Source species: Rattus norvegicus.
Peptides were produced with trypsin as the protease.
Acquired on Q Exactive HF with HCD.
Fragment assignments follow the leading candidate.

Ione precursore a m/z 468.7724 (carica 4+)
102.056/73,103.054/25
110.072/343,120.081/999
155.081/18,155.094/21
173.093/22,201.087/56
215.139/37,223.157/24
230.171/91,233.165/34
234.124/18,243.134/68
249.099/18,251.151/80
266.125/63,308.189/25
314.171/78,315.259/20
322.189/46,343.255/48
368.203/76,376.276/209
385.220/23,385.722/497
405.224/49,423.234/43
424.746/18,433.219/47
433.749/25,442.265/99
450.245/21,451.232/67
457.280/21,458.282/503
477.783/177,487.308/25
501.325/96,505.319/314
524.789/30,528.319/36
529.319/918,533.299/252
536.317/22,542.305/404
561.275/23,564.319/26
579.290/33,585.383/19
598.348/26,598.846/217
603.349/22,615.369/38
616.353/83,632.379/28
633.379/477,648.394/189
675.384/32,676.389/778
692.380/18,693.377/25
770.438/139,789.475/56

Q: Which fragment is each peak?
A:
ion	m/z
imm. E	102.056
imm. H	110.072
imm. F	120.081
int EA-CO	173.093
int EA	201.087
int IE-CO	215.139
int LH-CO	223.157
intact tag	230.171
int IE	243.134
int LH	251.151
int HQ	266.125
y3-H2O^2	308.189
int IEA	314.171
a1	315.259
int ALH	322.189
b1	343.255
y1	376.276
y4^2	385.722
y5-NH3^2	433.749
y5^2	442.265
int ALHQ	450.245
int EALH	451.232
b2	458.282
y6^2	477.783
y2-H2O	487.308
a3	501.325
y2	505.319
b3	529.319
y7-H2O^2	533.299
y7^2	542.305
y8^2	598.846
y3-H2O	615.369
y3-NH3	616.353
y3	633.379
a4	648.394
b4	676.389
y4	770.438
b5	789.475

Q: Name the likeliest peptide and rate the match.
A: [TMT6plex]-LDAFIEALHQEK[TMT6plex], 0.99

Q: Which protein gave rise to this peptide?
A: Dynamin-like GTPase OPA1, mitochondrial (Opa1, Q2TA68), residues 949 to 960.